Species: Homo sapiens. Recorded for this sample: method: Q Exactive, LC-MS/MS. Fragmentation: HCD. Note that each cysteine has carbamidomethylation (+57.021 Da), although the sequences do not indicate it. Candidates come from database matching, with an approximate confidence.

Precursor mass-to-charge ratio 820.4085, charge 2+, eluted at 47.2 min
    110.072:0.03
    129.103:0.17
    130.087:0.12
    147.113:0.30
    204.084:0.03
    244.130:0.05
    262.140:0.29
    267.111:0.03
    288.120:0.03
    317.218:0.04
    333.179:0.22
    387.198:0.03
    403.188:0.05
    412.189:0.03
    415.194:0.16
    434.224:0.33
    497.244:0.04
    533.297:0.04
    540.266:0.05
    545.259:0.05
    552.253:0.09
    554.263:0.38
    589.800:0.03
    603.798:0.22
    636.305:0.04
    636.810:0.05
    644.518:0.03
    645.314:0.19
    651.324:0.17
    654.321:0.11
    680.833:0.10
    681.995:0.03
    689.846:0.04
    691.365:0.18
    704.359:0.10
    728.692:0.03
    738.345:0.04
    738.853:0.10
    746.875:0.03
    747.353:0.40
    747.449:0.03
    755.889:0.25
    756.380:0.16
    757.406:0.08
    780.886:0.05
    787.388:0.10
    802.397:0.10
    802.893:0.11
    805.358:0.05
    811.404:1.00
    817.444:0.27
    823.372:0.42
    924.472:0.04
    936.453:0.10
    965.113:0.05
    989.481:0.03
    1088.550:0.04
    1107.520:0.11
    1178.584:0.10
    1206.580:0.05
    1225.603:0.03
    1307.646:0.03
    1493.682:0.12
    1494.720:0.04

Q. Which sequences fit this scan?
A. EERHVGDLGNVTADK (99%)

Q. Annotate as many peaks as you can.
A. 110.07: imm(H) | 129.10: y1-H2O | 130.09: y1-NH3 | 147.11: y1 | 244.13: y2-H2O | 262.14: y2 | 288.12: int(TAD) | 333.18: y3 | 387.20: a3 | 403.19: b7-H2O^2+ | 412.19: b7^2+ | 415.19: b3 | 434.22: y4 | 497.24: b9^2+ | 533.30: y5 | 545.26: b10-H2O^2+ | 552.25: b4 | 554.26: b10^2+ | 603.80: b11^2+ | 645.31: b12-H2O^2+ | 651.32: b5 | 654.32: b12^2+ | 680.83: b13-H2O^2+ | 689.85: b13^2+ | 691.37: y13^2+ | 704.36: y7 | 738.35: b14-H2O^2+ | 746.88: y14-H2O^2+ | 747.35: b14^2+ | 755.89: y14^2+ | 805.36: b7-H2O | 811.40: prec-H2O^2+ | 817.44: y8 | 823.37: b7 | 936.45: b8 | 989.48: y10 | 1088.55: y11 | 1107.52: b10 | 1206.58: b11 | 1225.60: y12 | 1307.65: b12 | 1493.68: b14

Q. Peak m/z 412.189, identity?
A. m/z: 412.189 | Ion: b7^2+ | Description: the first 7 residues (EERHVGD), charge 2+

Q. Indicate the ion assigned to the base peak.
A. That's prec-H2O^2+ at m/z 811.404, in other words the whole peptide after loss of water.